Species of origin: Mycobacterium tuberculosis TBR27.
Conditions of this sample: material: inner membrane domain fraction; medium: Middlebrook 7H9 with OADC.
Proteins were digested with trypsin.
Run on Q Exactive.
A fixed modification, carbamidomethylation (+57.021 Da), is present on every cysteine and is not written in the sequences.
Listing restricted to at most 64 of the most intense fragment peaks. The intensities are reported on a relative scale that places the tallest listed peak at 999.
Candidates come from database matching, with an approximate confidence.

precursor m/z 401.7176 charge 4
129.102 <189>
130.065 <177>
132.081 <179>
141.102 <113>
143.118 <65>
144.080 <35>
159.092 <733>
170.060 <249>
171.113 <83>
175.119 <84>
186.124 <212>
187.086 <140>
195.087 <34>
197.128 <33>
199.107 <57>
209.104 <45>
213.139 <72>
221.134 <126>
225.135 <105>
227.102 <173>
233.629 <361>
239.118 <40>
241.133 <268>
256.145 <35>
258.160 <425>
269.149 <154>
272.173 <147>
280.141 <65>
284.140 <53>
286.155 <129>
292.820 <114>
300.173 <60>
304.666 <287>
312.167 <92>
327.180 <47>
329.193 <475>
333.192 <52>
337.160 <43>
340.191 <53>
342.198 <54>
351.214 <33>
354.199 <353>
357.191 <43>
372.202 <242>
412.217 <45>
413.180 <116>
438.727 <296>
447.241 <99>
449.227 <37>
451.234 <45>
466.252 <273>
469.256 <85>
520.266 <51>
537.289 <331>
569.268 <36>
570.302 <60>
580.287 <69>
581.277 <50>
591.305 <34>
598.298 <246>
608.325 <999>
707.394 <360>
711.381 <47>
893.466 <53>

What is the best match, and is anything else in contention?
#1 GKWPEIWVAAHGPR: secure

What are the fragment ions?
175.119: y1
272.173: y2
329.193: y3
466.252: y4
233.629: y4(2+)
537.289: y5
269.149: y5(2+)
608.325: y6
304.666: y6(2+)
707.394: y7
354.199: y7(2+)
893.466: y8
447.241: y8(2+)
186.124: b2
372.202: b3
469.256: b4
598.298: b5
711.381: b6
312.167: y3-NH3
520.266: y5-NH3
591.305: y6-NH3
438.727: y8-NH3(2+)
580.287: b5-H2O
581.277: b5-NH3
570.302: a5
143.118: VA-CO internal
171.113: VA internal
195.087: HG internal
199.107: PE-CO internal
209.104: AH internal
227.102: PE internal
256.145: WP-CO internal
258.160: WV-CO internal
280.141: AAH internal
284.140: WP internal
286.155: WV internal
300.173: IW internal
337.160: AAHG internal
340.191: PEI internal
357.191: WVA internal
413.180: WPE internal
159.092: imm. W

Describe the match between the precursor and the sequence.
Computed m/z 401.7178, giving -0.4 ppm error.

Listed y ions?
y1, y2, y3, y4, y5, y6, y7 and y8.

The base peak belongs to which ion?
The m/z 608.325 peak is y6, meaning the last 6 residues (AAHGPR), charge 1+.

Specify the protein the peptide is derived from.
Phthiodiolone/phenolphthiodiolone dimycocerosates ketoreductase (Rv2951c, P9WIB7), residues 186 to 199.